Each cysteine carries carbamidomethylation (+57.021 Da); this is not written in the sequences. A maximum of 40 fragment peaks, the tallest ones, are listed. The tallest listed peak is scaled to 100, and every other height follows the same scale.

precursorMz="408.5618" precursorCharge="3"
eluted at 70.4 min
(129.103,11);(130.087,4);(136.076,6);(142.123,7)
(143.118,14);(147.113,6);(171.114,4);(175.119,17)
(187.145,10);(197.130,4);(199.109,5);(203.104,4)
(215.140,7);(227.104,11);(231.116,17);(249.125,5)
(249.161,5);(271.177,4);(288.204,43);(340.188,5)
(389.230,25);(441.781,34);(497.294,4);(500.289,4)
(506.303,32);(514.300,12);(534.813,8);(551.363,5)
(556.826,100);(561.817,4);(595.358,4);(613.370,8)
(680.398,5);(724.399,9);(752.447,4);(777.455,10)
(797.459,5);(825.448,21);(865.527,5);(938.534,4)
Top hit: EFAVPEIYKK 90%
Formula: C59H90N12O16
Error: +3.1 ppm
Matched intensity: 16%
Cleavages seen: 4 of 9
Species: Bombyx mori
Observed mass: 1222.664 Da
Order not shown by the fragments: E1-V4, I7-K9
Assigned peaks: [(129.103, "y1-H2O"), (130.087, "y1-NH3"), (136.076, "imm Y"), (147.113, "y1"), (249.125, "a2"), (389.230, "y6++"), (551.363, "y4"), (680.398, "y5"), (777.455, "y6")]

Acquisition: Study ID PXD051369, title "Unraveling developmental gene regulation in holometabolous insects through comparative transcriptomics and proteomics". Sample organism: Bombyx mori. Peptides were produced with trypsin as the protease. Setup: Orbitrap Exploris 480, HCD.